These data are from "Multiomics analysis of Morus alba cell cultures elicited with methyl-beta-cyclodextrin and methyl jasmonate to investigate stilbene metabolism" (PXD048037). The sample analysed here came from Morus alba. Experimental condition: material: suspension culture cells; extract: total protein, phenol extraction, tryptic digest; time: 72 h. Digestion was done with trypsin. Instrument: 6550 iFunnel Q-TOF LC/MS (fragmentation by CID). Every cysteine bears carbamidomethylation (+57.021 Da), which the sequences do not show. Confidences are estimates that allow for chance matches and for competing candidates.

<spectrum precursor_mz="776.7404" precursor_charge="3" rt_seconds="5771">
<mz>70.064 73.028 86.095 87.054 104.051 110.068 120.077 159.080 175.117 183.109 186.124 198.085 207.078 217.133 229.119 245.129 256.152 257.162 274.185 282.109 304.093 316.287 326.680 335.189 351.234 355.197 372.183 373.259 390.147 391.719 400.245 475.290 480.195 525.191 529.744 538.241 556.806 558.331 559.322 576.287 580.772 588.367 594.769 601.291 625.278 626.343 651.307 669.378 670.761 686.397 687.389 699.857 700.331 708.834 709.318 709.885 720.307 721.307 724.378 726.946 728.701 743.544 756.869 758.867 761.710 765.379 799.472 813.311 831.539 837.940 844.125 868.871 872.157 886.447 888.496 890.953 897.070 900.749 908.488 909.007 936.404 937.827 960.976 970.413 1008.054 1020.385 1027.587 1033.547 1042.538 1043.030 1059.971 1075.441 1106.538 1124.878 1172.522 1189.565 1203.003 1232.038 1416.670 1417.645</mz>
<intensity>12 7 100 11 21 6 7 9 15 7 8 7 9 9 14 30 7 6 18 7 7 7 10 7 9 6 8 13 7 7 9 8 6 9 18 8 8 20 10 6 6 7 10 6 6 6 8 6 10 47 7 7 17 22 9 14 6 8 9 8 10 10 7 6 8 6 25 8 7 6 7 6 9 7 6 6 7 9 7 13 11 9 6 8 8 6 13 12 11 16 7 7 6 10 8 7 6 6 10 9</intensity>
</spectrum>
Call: MIESFSHDQLLDILQNAVVR
Certainty: 99%
Chemical formula: C102H166N28O32S
Mass error: +2.1 ppm
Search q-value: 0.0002
From protein: Uncharacterized RNA-binding protein (L484_018683, W9S9W6)
Measured neutral mass: 2327.199 Da
Order not fixed by the main ion series: M1-I2, E3-Q9, N16-A17
Fragment assignments:
* 86.10 = L/I immonium
* 686.40 = y6
* 245.13 = b2
* 799.47 = y7
* 708.83 = b12++
* 104.05 = M immonium
* 558.33 = y5
* 274.19 = y2
* 175.12 = y1
* 229.12 = int(LD)
* 373.26 = y3
* 1027.59 = y9
* 1033.55 = y18-H2O++
* 1042.54 = y18++
* 87.05 = N immonium
* 594.77 = b10++
* 1416.67 = b12
* 217.13 = a2
* 400.25 = y7++
* 651.31 = b11++
* 1075.44 = b9
* 756.87 = b13-NH3++
* 335.19 = y6-NH3++
* 765.38 = b13++
* 257.16 = y2-NH3
* 669.38 = y6-NH3